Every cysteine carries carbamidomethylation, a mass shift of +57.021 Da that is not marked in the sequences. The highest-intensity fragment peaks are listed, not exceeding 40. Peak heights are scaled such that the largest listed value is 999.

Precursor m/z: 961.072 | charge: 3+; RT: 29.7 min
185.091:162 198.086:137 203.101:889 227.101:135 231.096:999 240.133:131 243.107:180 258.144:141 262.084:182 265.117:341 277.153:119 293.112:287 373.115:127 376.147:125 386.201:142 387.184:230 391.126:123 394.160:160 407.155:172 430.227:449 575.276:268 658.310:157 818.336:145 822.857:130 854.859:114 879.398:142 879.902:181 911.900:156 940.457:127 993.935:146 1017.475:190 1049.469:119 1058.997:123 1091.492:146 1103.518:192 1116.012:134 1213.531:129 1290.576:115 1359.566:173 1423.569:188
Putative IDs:
* TEYENM[Oxidation]LYLERPGCNLCM[Oxidation]GNQEK (very likely, 90%)
Modified residues: oxidation on M6 and oxidation on M18; Theoretical neutral mass: 2880.2187 Da; From protein: Aconitase (Fjoh_1951, A5FII7); Position in protein: 827-849; Precursor neutral mass: 2880.194 Da
Explained peaks: 203.101 [a(2)], 231.096 [b(2)], 243.107 [int(NQ)], 258.144 [y(2)-H2O], 262.084 [int(NM[Oxidation])], 265.117 [int(EY-CO)], 277.153 [int(LY)], 293.112 [int(EY)], 373.115 [int(ENM[Oxidation]-H2O)], 376.147 [b(3)-H2O], 386.201 [y(3)-H2O], 387.184 [y(3)-NH3], 391.126 [int(ENM[Oxidation])], 394.160 [b(3)], 407.155 [int(YEN)], 575.276 [y(5)], 658.310 [y(6)-CH4SO], 818.336 [y(7)-CH4SO], 822.857 [y(14)-CH4SO²⁺], 854.859 [y(14)²⁺], 1017.475 [y(17)-CH4SO²⁺], 1049.469 [y(17)²⁺], 1359.566 [y(12)-CH4SO], 1423.569 [y(12)]

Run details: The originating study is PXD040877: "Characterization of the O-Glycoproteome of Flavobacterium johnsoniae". Sample from Flavobacterium johnsoniae UW101. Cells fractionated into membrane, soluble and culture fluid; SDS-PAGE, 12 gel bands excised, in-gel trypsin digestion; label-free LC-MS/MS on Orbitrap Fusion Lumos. The sample: strain: UW101; material: soluble fraction; extract: SDS-PAGE gel bands, trypsin digest. The proteins had been digested by trypsin. Mass spectrometer: Orbitrap Fusion Lumos.